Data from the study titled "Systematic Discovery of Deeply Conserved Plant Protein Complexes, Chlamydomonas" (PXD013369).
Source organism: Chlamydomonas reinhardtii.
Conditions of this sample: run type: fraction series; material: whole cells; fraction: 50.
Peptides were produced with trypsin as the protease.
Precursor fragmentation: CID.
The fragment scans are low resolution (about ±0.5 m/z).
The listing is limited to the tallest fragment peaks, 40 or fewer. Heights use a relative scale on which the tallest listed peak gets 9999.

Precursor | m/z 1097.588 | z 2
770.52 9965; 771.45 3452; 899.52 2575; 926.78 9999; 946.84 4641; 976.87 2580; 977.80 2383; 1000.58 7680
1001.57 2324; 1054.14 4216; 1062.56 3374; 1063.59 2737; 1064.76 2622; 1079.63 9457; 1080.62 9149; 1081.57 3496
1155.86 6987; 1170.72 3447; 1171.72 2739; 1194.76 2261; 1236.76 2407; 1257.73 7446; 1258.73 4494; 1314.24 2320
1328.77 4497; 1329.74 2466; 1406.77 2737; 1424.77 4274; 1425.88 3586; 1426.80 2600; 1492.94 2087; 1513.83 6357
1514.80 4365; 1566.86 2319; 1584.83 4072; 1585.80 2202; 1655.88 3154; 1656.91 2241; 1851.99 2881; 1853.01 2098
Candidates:
  AVATPVAAGQASGLTEPLLGGEGK (confidence 99%)
PTMs: none
Elemental formula: C95H160N26O33
Calculated monoisotopic mass: 2193.1641 Da
Matched intensity: 65%
Protein match: Uncharacterized protein (CHLRE_07g354600v5, A0A2K3DLI6)
Peaks accounted for: 770.52 (y8), 899.52 (y9), 1000.58 (y10), 1170.72 (y12), 1257.73 (y13), 1328.77 (y14), 1513.83 (y16), 1584.83 (y17), 1655.88 (y18), 1851.99 (y20), 926.78 (y20++), 1062.56 (y23++), 1194.76 (b14), 1424.77 (b16), 1566.86 (y17-H2O), 1406.77 (b16-H2O), 771.45 (y8 isotope), 1001.57 (y10 isotope), 1171.72 (y12 isotope), 1258.73 (y13 isotope), 1329.74 (y14 isotope), 1425.88 (b16 isotope), 1514.80 (y16 isotope), 1585.80 (y17 isotope), 1656.91 (y18 isotope), 1853.01 (y20 isotope)